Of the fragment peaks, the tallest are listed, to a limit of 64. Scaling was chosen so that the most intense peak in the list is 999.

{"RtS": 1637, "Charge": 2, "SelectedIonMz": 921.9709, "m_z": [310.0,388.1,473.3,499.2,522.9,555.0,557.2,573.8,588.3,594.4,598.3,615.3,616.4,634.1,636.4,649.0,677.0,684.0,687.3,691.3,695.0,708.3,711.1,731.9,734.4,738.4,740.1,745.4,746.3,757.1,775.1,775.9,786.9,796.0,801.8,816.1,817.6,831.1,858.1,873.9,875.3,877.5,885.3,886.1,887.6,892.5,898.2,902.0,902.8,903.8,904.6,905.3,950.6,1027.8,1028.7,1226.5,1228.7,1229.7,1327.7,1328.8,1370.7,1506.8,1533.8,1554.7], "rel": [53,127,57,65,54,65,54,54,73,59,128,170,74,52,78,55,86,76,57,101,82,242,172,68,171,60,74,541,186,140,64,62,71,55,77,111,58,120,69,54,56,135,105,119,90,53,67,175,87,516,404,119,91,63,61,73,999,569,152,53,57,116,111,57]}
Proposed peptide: KC[Carbamidomethyl]NLVPTDEITVYYK (almost certain)
Elemental formula: C83H131N19O26S; Monoisotopic mass: 1841.9233 Da; Precursor mass error: +2.1 ppm; Explained intensity: 31%; Bond coverage: 6 of 14; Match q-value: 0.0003; Protein: Isoleucine--tRNA ligase, cytoplasmic (IARS1, P41252); Residues: 1000-1014; Organism: Homo sapiens; Order taken from the database: N3-L4, P6-V12, Y14-K15
Marked peaks: 310.0 y2 | 473.3 y3 | 499.2 b4-NH3 | 598.3 b5-NH3 | 615.3 b5 | 616.4 b5 iso1 | 858.1 y14++ | 1228.7 y10 | 1229.7 y10 iso1 | 1327.7 y11 | 1328.8 y11 iso1 | 1370.7 b12 | 1533.8 b13 | 1554.7 y13

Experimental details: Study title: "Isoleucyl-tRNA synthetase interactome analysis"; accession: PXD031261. The sample under study is from Homo sapiens. The digest was prepared with trypsin. These spectra were measured on Orbitrap Fusion Lumos. Fragment m/z values are accurate only to about 0.5.